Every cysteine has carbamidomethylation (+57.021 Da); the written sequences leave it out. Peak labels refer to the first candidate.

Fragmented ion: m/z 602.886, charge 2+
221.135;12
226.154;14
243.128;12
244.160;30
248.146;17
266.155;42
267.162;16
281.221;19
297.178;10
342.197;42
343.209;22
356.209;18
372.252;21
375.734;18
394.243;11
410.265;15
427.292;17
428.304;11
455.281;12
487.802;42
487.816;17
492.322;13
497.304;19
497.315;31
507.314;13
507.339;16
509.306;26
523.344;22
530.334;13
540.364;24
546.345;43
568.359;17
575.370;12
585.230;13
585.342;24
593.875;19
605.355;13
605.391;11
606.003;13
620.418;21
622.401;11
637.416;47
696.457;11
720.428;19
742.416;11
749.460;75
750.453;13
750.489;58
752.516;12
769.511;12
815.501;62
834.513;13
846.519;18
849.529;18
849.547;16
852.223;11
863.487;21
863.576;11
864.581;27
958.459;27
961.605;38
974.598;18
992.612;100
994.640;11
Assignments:
244.160 y(2)
372.252 y(3)
509.306 y(4)
637.416 y(5)
750.489 y(6)
863.576 y(7)
992.612 y(8)
546.345 y(9)(2+)
342.197 b(3)
455.281 b(4)
568.359 b(5)
696.457 b(6)
961.605 b(8)
226.154 y(2)-H2O
974.598 y(8)-H2O
487.802 y(8)-H2O(2+)
815.501 b(7)-H2O
593.875 parent-H2O(2+)
492.322 internal LLKH
Best hit: LVELLKHKPK (very high, 99%)
Monoisotopic mass: 1203.7703 Da | Explained intensity: 43% | Cleavages seen: 8 of 9 | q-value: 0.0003 | Neutral mass: 1203.757 Da | Cleavage: one end was not made by the enzyme | Order not fixed by the main ion series: P9-K10

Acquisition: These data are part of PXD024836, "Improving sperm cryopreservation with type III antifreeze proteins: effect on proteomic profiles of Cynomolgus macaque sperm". The sample: organism: Macaca fascicularis; material: sperm. Digestion was done with trypsin. Acquisition instrument: timsTOF Pro.